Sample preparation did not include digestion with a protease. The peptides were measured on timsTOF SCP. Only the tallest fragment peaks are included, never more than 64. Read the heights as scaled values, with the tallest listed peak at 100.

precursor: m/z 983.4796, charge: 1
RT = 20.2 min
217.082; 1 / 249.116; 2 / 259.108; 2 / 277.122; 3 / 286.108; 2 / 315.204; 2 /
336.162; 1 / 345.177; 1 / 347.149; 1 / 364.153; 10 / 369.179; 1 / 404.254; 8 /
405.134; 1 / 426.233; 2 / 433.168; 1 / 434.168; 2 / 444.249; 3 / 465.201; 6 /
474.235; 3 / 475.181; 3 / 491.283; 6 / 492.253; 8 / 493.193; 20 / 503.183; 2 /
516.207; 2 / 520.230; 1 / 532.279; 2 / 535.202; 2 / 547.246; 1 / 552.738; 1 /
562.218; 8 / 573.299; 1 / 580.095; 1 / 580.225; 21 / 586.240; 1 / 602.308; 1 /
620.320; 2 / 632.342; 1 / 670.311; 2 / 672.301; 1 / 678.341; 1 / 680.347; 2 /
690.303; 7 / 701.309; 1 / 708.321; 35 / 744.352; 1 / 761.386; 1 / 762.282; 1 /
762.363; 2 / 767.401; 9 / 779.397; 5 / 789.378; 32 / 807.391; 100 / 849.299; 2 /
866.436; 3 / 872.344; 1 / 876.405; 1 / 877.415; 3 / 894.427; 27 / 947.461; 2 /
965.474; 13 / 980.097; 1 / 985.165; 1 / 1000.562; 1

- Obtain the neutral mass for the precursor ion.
  Taking the proton mass 1.00728 off the m/z and then multiplying by 1 gives 982.472 Da.

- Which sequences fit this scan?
  1. SEFESKVSA: 0.99

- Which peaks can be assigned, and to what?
  807.391 = b7, 708.321 = b6, 789.378 = b7-18, 894.427 = b8, 580.225 = b5, 493.193 = b4, 364.153 = b3, 767.401 = y7, 562.218 = b5-18, 492.253 = int FESK, 404.254 = y4, 690.303 = b6-18, 465.201 = a4, 491.283 = y5, 779.397 = a7, 277.122 = int EF, 475.181 = b4-18, 866.436 = a8, 444.249 = int ESKV, 315.204 = int SKV, 259.108 = int EF-18, 620.320 = y6, 602.308 = y6-18, 217.082 = b2, 876.405 = b8-18, 345.177 = int ESK